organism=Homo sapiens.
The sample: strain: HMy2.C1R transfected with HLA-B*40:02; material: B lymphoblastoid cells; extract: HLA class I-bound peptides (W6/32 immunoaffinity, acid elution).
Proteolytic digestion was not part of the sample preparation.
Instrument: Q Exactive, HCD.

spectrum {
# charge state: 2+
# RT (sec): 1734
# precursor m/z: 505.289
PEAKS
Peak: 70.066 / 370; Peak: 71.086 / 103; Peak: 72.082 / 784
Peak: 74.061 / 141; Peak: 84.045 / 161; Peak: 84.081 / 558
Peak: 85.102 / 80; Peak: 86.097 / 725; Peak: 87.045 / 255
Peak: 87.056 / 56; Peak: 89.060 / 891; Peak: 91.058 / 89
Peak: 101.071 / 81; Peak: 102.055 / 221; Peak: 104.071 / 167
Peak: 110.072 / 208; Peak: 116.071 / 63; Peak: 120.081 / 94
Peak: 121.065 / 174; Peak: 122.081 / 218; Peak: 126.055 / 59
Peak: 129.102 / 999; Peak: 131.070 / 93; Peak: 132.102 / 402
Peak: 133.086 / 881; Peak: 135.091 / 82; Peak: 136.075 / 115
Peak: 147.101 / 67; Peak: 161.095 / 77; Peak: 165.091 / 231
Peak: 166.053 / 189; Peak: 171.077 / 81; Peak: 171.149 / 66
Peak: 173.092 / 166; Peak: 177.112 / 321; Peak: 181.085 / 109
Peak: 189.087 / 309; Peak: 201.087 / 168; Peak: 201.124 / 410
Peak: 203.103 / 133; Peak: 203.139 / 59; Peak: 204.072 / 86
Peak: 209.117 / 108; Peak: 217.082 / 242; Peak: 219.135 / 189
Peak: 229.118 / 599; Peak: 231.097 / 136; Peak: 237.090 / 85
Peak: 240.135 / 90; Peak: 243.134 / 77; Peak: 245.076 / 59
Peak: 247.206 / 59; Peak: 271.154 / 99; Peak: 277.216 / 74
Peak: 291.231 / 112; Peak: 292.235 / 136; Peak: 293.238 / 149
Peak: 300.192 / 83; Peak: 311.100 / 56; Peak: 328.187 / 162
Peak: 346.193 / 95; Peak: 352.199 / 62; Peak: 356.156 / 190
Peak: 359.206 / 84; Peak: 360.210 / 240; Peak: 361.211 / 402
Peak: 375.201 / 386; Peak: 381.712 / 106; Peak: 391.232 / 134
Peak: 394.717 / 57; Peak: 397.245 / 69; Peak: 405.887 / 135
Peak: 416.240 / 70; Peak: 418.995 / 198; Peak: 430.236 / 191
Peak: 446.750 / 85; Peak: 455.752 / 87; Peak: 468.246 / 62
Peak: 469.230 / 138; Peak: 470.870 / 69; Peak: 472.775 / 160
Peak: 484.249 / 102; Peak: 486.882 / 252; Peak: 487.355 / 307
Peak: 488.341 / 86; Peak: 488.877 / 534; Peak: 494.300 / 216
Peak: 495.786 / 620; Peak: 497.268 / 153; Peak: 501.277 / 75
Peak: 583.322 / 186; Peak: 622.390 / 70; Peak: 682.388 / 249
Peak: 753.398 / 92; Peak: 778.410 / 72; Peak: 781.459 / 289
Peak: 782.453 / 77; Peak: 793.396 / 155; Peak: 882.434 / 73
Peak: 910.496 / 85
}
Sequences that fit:
* VEVVVKHEA [0.99]
Intensity explained: 24% | Bonds covered: 6 of 8 | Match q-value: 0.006 | Source protein: Poly [ADP-ribose] polymerase tankyrase-2 (TNKS2, Q9H2K2) | Location: 416-424 | Organism: Homo sapiens | Observed mass: 1008.563 Da
Peak assignments:
imm. V 72.082
b2 229.118
imm. K-NH3 84.081
a2 201.124
y7 781.459
y6 682.388
imm. E 102.055
imm. H 110.072
y3 356.156
y5 583.322
y2-H2O 201.087
b3 328.187
imm. E-H2O 84.045
y7^2 391.232
y4 484.249
y8^2 455.752
y8-H2O^2 446.750
y8 910.496
a3 300.192